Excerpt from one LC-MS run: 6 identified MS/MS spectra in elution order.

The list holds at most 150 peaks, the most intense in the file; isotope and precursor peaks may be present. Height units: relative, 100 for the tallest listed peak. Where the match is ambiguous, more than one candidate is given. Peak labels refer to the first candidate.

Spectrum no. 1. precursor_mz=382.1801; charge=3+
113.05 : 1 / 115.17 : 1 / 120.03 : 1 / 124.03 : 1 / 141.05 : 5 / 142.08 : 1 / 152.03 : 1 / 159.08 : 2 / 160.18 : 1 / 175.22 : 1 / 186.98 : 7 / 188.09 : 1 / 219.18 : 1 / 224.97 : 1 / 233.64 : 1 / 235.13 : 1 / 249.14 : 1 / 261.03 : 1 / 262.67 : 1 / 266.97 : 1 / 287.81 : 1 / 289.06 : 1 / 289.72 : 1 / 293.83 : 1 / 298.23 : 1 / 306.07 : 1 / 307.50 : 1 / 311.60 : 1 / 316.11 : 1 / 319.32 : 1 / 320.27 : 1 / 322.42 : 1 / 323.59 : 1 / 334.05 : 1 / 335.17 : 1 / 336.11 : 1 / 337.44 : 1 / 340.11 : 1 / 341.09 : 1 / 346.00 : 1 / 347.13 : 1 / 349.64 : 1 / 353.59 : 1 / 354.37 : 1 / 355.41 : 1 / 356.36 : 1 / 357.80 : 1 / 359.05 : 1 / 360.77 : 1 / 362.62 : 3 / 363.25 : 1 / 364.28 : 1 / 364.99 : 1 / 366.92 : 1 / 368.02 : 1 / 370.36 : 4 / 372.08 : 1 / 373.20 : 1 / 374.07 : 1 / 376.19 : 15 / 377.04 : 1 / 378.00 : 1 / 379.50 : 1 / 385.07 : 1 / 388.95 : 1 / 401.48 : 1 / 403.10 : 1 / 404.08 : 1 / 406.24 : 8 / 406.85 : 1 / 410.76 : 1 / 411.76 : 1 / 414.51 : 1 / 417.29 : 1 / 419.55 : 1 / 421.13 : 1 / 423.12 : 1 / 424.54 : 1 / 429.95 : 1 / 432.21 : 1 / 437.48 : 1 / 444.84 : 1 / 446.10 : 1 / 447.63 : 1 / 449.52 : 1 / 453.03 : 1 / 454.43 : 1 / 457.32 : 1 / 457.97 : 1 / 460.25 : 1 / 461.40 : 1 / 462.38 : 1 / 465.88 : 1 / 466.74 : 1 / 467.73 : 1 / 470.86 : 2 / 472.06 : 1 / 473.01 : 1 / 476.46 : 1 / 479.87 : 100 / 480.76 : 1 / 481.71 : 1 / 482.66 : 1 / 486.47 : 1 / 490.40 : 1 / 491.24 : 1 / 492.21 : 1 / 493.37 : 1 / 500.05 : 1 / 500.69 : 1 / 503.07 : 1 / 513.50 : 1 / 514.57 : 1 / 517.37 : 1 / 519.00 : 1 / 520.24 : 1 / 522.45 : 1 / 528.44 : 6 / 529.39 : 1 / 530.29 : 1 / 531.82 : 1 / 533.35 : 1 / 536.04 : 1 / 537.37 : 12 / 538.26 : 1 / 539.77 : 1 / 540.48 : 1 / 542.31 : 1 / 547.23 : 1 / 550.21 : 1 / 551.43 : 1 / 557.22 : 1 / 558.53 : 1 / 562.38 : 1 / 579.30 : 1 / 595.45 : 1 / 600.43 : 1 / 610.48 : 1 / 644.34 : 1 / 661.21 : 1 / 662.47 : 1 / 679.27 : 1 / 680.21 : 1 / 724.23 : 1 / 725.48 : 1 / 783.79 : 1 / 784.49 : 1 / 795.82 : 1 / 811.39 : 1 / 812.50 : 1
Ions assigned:
y7++: 479.87
prec-H2O+++: 376.19
y8++: 537.37
y6++: 406.24
b2: 186.98
y8-H2O++: 528.44
y5++: 362.62
y7-H2O++: 470.86
Sequence: ADFSEEYKR (confidence 0.99)

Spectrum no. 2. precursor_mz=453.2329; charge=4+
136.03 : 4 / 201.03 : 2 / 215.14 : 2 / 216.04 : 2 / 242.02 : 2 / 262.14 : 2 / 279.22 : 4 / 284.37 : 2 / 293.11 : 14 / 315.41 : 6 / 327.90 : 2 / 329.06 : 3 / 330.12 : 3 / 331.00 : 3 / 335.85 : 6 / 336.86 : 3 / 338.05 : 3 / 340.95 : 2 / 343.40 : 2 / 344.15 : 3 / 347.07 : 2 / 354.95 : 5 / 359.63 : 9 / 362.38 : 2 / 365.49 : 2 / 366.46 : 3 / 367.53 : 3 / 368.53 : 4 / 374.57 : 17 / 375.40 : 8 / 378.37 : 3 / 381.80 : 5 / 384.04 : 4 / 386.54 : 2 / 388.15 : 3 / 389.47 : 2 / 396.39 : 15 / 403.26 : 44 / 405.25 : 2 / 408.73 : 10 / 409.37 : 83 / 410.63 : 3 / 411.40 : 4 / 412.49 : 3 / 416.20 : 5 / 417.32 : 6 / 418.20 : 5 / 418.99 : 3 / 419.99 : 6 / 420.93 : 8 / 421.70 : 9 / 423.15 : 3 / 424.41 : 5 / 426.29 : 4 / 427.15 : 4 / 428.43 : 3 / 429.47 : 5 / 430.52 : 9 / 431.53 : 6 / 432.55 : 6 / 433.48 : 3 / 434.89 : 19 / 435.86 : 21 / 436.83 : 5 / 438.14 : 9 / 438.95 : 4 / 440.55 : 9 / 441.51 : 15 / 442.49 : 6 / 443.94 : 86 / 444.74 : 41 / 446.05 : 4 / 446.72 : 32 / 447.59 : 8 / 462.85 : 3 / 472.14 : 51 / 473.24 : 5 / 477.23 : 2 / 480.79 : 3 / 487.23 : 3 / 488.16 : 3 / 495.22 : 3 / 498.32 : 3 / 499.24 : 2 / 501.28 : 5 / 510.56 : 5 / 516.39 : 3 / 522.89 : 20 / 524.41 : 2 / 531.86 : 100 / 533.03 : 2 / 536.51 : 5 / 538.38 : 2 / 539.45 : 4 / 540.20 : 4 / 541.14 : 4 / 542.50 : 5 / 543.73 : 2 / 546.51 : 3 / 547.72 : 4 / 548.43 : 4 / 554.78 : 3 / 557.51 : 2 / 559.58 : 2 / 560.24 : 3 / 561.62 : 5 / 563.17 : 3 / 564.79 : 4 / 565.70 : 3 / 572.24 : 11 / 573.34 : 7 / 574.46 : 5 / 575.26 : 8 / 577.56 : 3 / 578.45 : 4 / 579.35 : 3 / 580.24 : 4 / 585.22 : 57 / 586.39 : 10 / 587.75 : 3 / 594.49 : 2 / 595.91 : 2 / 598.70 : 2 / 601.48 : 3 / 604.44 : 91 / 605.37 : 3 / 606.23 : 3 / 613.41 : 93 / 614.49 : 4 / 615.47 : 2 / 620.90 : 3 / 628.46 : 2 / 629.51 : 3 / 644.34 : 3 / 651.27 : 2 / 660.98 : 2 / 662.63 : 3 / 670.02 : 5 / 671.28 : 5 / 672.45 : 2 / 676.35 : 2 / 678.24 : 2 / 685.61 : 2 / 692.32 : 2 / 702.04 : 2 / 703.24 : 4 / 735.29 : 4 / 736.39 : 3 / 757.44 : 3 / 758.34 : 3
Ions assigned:
y10++ or b14+++: 531.86
y11++: 613.41
y11+++: 409.37
b5: 585.22
b4: 472.14
b7++: 403.26
y10-H2O++: 522.89
b6++: 374.57
y7++: 396.39
b5++: 293.11
b5 iso1: 586.39
b4 iso1: 473.24
Sequence: RGEEIYGTISM[Oxidation]KPNAK (confidence 0.90)

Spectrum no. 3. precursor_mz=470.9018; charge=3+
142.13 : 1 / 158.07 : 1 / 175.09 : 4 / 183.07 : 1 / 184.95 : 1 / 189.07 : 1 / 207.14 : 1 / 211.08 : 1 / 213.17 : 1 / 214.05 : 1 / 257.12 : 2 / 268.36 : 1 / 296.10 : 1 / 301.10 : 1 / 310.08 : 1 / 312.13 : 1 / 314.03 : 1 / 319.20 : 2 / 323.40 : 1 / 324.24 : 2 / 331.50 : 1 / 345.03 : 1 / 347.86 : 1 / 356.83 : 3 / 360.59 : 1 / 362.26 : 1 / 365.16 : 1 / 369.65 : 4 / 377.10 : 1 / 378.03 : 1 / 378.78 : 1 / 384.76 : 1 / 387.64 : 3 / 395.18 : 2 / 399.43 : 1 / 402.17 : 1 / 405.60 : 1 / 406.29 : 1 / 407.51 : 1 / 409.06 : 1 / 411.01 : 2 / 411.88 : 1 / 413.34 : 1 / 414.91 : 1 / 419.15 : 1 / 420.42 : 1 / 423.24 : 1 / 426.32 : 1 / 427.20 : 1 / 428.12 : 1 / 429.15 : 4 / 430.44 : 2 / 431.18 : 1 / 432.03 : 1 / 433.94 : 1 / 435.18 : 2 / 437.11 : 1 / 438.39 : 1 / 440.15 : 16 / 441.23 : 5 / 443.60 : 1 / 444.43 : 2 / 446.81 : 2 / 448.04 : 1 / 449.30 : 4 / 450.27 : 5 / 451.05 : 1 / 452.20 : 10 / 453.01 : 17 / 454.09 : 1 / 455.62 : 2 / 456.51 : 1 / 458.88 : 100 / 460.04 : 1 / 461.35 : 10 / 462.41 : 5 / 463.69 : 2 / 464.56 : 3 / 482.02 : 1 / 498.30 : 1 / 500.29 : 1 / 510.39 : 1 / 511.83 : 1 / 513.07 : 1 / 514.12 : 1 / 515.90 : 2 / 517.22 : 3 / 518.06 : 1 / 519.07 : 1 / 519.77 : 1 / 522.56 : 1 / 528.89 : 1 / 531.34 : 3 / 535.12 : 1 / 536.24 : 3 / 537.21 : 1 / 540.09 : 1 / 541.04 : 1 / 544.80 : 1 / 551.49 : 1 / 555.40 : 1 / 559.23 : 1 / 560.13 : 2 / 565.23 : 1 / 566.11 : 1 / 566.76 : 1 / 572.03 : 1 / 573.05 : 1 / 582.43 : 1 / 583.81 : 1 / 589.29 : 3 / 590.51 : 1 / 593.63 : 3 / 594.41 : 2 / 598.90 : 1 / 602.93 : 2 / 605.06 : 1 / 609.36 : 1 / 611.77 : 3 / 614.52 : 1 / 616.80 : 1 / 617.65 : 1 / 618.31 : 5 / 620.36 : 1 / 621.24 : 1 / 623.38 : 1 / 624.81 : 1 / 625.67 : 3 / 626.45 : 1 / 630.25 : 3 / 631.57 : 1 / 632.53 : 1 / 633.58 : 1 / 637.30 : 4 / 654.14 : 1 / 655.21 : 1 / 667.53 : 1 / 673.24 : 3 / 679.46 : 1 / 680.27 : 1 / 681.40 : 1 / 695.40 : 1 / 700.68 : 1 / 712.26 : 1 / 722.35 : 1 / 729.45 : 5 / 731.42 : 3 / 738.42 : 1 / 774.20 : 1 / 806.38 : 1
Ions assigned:
y6: 637.30
y4: 449.30
y7++: 369.65
b7++: 387.64
b6: 673.24
y11++: 611.77
y5: 536.24
y5 iso1: 537.21
Sequence: STIEEITTSSSQK (confidence 0.90)

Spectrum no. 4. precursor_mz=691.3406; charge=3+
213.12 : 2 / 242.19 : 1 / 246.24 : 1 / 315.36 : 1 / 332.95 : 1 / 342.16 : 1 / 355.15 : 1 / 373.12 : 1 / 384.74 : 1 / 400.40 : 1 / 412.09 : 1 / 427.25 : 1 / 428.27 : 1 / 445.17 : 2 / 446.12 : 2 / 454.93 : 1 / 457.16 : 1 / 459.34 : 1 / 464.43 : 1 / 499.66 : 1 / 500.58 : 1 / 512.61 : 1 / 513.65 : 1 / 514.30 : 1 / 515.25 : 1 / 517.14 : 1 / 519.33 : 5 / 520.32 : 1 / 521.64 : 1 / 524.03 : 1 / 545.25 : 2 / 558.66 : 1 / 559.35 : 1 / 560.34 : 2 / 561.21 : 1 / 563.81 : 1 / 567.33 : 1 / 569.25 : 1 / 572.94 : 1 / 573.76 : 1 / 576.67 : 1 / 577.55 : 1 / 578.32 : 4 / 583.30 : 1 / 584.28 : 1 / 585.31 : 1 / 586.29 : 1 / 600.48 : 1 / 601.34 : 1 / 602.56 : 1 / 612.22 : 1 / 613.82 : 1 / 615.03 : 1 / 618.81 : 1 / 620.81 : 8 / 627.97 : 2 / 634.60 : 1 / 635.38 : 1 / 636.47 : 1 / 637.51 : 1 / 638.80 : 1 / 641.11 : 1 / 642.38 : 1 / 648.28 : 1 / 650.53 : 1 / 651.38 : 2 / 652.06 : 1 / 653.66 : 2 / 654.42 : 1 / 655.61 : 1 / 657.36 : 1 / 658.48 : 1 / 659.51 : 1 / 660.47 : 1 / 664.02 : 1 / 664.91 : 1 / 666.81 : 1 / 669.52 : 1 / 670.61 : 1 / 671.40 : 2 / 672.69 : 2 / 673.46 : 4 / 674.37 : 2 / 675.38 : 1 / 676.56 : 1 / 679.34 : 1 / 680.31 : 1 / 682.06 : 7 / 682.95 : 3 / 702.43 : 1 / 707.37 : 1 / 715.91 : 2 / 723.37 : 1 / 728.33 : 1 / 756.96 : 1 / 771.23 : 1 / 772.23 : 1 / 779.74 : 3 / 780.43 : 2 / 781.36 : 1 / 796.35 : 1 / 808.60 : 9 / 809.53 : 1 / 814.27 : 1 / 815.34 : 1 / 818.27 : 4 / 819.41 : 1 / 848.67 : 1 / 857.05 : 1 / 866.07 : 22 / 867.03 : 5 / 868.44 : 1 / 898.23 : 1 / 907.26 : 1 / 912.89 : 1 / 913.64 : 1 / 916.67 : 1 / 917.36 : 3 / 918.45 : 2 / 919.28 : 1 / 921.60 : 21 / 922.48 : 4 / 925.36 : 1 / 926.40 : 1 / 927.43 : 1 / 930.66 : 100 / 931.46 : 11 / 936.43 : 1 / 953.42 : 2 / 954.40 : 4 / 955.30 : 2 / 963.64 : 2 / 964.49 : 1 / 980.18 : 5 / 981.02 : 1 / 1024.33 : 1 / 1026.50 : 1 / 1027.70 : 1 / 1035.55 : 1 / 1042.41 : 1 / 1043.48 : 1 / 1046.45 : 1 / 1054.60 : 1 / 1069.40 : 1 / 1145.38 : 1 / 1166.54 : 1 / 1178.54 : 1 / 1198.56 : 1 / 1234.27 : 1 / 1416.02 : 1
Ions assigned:
y16++: 930.66
y15++: 866.07
y16-H2O++: 921.60
y14++: 808.60
y16+++: 620.81
y17++: 980.18
b17-H2O++: 954.40
b2: 213.12
y13++: 780.43
b17++: 963.64
Sequence: IVENGQERVEVEEDGELK (confidence 0.99)

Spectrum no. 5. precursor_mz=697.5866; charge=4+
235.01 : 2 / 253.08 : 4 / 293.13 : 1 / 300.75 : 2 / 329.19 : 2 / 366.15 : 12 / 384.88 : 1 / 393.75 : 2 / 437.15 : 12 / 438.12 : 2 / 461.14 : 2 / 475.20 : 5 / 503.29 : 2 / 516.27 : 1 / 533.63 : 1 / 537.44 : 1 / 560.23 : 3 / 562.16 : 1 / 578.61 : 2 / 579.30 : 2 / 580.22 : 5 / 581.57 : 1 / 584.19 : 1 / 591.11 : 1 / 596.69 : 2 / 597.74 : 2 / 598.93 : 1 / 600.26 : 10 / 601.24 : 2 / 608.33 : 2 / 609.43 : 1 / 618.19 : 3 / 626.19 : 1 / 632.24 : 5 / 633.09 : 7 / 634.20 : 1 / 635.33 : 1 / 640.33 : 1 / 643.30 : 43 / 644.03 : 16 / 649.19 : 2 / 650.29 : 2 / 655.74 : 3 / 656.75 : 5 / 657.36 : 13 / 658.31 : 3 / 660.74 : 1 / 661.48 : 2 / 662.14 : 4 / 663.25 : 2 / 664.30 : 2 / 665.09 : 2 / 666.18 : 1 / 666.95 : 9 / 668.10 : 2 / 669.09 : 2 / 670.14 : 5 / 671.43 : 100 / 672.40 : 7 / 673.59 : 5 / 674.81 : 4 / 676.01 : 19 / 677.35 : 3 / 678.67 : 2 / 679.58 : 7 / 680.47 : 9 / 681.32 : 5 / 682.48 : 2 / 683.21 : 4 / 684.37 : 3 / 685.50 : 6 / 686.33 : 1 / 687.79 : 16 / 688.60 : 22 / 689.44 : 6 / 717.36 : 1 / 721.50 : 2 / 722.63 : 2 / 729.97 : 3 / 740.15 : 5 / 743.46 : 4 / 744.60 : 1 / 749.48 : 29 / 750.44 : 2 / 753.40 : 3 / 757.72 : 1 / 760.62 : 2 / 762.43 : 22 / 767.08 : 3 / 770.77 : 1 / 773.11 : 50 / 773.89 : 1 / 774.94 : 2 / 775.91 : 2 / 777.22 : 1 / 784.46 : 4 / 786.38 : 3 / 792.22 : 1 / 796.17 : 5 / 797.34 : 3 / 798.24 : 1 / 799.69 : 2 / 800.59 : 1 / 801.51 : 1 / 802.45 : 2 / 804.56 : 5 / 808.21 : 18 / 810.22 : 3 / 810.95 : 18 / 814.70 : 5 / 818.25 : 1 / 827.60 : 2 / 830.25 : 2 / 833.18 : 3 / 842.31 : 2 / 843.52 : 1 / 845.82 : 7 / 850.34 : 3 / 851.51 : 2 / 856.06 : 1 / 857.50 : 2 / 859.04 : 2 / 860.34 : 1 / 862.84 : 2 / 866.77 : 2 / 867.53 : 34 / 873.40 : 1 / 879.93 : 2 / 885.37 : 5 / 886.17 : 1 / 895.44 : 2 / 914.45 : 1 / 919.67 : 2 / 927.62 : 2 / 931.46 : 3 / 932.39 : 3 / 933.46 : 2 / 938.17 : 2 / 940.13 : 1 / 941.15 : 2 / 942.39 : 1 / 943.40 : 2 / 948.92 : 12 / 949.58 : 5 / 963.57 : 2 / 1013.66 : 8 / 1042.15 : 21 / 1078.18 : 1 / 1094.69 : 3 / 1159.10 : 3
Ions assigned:
b14++: 671.43
b13++: 643.30
b22-H2O++: 1042.15
b7: 657.36
b9++: 437.15
y5 or b6: 600.26
b7 iso1: 658.31
y7: 786.38
y4: 503.29
Sequence: KDVEAGGSQSQTPGSTASSEPVSPVQEK (confidence 0.85); else another sequence or form (confidence 0.15)

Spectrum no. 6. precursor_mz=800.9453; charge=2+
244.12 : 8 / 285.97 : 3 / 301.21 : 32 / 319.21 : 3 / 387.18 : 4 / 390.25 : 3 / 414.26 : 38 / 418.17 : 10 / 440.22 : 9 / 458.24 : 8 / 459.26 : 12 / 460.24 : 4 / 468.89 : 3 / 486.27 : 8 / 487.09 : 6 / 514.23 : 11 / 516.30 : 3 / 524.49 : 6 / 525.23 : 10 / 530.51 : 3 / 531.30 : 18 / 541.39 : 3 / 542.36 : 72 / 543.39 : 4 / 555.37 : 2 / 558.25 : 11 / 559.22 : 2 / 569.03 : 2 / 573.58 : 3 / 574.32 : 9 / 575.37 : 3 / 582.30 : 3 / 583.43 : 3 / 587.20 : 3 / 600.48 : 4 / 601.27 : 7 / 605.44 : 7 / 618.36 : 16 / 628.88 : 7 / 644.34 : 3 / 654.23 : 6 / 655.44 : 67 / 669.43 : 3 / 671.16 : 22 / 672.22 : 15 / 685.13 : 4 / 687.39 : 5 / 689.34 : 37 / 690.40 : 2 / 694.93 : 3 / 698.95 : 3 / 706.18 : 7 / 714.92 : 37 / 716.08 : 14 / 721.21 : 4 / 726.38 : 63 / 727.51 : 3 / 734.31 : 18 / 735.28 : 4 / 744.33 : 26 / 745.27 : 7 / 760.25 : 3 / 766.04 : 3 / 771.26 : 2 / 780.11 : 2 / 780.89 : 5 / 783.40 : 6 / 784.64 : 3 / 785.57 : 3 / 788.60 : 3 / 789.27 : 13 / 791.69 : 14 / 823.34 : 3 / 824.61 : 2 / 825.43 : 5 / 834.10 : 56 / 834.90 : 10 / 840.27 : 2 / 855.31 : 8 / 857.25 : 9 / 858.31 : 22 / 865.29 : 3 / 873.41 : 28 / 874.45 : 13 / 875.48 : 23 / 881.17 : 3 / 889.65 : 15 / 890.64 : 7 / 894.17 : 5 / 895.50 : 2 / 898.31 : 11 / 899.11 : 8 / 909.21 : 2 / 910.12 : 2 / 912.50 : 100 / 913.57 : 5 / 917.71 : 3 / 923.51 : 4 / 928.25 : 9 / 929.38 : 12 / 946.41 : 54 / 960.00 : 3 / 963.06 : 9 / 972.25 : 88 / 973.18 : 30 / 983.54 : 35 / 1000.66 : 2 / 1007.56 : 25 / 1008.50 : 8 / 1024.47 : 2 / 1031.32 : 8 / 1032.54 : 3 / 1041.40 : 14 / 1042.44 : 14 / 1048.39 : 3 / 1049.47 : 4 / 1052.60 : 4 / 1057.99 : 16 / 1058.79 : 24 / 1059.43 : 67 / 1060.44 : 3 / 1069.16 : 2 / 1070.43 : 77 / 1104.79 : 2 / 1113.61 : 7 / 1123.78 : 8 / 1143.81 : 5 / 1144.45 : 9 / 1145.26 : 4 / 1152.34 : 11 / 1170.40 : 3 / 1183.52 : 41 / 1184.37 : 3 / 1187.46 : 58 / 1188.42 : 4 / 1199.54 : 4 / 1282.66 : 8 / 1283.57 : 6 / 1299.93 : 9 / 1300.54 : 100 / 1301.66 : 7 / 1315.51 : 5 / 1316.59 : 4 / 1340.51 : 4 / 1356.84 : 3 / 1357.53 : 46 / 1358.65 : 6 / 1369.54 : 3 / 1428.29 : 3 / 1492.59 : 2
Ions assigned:
y8: 912.50
b12: 1300.54
y10: 1070.43
y5: 542.36
b10: 1059.43
y6: 655.44
y7: 726.38
b11: 1187.46
b9: 946.41
b13: 1357.53
y11: 1183.52
y4: 414.26
b7: 689.34
y9: 983.54
y3: 301.21
b8: 875.48
b8-NH3: 858.31
b7-H2O: 671.16
b5: 531.30
b6: 618.36
prec-H2O++: 791.69
b10-H2O: 1041.40
b9-NH3: 929.38
b5-NH3: 514.23
b4: 418.17
y5-NH3: 525.23
b8-H2O: 857.25
y2: 244.12
b12 iso1: 1301.66
b6-NH3: 601.27
b13 iso1: 1358.65
y8 iso1: 913.57
b11 iso1: 1188.42
y10-H2O: 1052.60
y5 iso1: 543.39
b10 iso1: 1060.44
b3: 319.21
y7 iso1: 727.51
a4: 390.25
y11 iso1: 1184.37
b7 iso1: 690.40
y8-NH3: 895.50
Sequence: GFNVISAWALQLGPK (confidence 0.99)

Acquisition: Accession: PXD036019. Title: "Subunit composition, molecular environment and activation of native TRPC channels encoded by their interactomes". Organisms in this study: Mus musculus and Rattus norvegicus. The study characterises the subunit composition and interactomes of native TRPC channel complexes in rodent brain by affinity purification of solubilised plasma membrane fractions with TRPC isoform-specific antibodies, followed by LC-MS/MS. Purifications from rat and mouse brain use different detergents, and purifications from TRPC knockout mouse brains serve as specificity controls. Experimental condition: material: brain plasma membrane-enriched fraction; extract: solubilised in ComplexioLyte CL-91. The enzyme used for digestion was trypsin. Fragmentation was done with CID. Fragments were measured at unit resolution, so match them within 0.5 m/z.